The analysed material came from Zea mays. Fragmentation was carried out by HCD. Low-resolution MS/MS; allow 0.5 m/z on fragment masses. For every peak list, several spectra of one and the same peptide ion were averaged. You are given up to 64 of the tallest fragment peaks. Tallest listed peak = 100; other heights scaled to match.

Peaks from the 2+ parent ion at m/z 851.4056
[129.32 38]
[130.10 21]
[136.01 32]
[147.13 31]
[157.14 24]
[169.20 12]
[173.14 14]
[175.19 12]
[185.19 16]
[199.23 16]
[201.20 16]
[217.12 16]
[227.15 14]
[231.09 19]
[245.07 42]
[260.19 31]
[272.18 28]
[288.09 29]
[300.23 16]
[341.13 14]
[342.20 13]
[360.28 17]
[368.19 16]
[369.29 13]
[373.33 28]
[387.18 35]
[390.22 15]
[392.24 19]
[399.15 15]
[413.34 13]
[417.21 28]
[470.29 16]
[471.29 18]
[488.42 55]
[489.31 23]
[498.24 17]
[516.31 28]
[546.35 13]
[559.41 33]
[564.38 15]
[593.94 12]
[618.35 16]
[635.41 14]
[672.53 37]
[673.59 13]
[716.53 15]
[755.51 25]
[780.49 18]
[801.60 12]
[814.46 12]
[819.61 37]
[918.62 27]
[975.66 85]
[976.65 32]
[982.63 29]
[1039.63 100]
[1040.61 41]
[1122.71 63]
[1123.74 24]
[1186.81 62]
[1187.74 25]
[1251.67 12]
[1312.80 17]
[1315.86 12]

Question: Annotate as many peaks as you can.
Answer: y1 = 147.13 | y2 = 260.19 | y3 = 373.33 | y4 = 488.42 | y5 = 559.41 | y6 = 672.53 | y7 = 819.61 | y8 = 982.63 | y9 = 1039.63 | y10 = 1186.81 | y10++ = 593.94 | y11 = 1315.86 | b2 = 157.14 | b3 = 272.18 | b4 = 387.18 | b5 = 516.31 | y4-NH3 = 471.29 | b5-H2O = 498.24 | a6 = 635.41 | a2 or y1-H2O = 129.32 | Y immonium = 136.01 | y4 isotope = 489.31 | y6 isotope = 673.59 | y9 isotope = 1040.61 | y10 isotope = 1187.74

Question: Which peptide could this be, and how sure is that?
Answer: VGDDEFGYM[Oxidation]LADILK 0.99

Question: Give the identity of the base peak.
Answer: m/z 1039.63, ion y9, the last 9 residues (GYMLADILK), charge 1+.

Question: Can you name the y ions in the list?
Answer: y1, y2, y3, y4, y5, y6, y7, y8, y9, y10 and y11.